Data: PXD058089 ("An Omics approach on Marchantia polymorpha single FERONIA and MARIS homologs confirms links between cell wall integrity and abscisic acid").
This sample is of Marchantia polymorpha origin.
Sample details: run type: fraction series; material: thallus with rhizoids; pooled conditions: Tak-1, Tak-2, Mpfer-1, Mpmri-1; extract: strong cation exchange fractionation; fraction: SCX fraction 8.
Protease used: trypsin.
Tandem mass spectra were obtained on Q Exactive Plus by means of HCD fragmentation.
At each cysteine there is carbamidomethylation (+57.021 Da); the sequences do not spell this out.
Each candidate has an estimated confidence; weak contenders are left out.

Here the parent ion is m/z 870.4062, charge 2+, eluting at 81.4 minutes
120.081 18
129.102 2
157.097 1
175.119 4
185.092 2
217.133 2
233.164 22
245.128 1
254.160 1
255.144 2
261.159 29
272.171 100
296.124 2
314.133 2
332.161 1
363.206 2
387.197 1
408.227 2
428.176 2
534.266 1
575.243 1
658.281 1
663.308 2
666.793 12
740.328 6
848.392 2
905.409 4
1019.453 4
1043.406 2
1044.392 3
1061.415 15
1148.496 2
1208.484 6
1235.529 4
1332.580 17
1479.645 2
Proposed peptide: FLFPSENGGQEFDPR, probability 99%
Molecular formula: C79H110N20O25 | Precursor error: +1.6 ppm | Intensity explained: 89% | Cleavages seen: 12 of 14 | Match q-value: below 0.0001 | Residues the ladder does not order: F1-L2, G9-Q10
Peak assignments: 120.081 = immonium F | 157.097 = internal PS-CO | 175.119 = y(1)+ | 185.092 = internal PS | 217.133 = internal FP-CO | 233.164 = a(2)+ | 245.128 = internal FP | 254.160 = y(2)-H2O+ | 255.144 = y(2)-NH3+ | 261.159 = b(2)+ | 272.171 = y(2)+ | 296.124 = internal PSE-H2O | 314.133 = internal PSE | 332.161 = internal FPS | 387.197 = y(3)+ | 408.227 = b(3)+ | 428.176 = internal PSEN | 534.266 = y(4)+ | 658.281 = y(12)-NH3++ | 663.308 = y(5)+ | 666.793 = y(12)++ | 740.328 = y(13)++ | 848.392 = y(7)+ | 905.409 = y(8)+ | 1019.453 = y(9)+ | 1148.496 = y(10)+ | 1235.529 = y(11)+ | 1332.580 = y(12)+ | 1479.645 = y(13)+